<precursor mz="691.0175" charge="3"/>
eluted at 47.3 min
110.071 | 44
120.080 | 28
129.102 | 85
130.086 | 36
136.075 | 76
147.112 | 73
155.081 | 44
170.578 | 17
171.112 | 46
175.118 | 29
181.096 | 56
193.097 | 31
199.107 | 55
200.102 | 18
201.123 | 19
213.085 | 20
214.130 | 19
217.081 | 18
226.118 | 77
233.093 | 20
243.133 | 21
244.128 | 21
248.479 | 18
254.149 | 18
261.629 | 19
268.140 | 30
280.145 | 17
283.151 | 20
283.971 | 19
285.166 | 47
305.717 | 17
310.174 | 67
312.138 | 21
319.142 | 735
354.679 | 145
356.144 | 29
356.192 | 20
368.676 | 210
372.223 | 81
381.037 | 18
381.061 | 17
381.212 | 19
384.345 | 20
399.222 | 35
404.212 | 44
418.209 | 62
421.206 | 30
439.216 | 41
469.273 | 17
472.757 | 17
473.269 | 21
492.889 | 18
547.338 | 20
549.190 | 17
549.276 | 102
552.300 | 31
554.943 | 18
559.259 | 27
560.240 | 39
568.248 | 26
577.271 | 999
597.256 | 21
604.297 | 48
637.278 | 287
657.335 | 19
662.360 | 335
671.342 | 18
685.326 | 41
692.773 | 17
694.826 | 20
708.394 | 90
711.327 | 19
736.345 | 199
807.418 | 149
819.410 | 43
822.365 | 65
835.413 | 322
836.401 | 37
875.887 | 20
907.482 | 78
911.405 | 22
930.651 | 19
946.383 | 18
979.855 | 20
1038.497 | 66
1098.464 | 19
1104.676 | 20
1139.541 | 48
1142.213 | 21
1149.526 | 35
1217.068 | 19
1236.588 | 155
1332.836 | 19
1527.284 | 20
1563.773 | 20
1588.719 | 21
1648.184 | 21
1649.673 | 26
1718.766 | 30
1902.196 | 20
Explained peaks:
y1 +K	147.112
y2 +Y	310.174
y3 +E	439.216
y4 +I	552.300
y6 +GV	708.394
y8 +AQ	907.482
b4++	261.629
b5 +D	637.278
b5++	319.142
b6 +V	736.345
b6++	368.676
b7 +V	835.413
b7++	418.209
y1-H2O	129.102
y1-NH3	130.086
y3-H2O	421.206
y4-NH3++	268.140
a7	807.418
internal AQGV	356.192
internal GVIE	399.222
imm H	110.071
imm Y	136.075
Ranked matches: {"NRHNDVVPTMAQGVIEYK": "50%", "NRHNDVVPTMAQGVLEYK": "50%"}
Leucine and isoleucine cannot be told apart here.

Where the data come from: The sample was prepared from Homo sapiens. Recorded for this sample: clinical group: histologically normal; time: adult; material: CD8+ T cells; extract: basic reversed-phase peptide fractionation; method: basic reversed-phase fractionation, LTQ Orbitrap Elite; fraction: 12. Digestion protease: trypsin. Note that fragmentation was by HCD.